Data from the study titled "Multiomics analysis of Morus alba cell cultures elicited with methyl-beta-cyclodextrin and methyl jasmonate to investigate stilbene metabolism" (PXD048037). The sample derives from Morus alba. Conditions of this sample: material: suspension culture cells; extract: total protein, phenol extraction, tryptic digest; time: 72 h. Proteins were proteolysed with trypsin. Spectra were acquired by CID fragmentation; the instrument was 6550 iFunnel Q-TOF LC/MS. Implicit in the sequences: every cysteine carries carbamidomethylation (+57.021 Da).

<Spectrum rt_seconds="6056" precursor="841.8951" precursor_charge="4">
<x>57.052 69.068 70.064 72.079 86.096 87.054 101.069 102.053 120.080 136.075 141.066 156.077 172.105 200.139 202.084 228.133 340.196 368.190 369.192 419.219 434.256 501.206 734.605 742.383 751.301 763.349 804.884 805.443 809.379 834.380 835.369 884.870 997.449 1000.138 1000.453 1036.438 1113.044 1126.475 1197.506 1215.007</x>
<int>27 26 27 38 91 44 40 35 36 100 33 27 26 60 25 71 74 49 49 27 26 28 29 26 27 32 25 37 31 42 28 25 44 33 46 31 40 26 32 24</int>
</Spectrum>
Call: no reliable match
Measured neutral mass: 3363.551 Da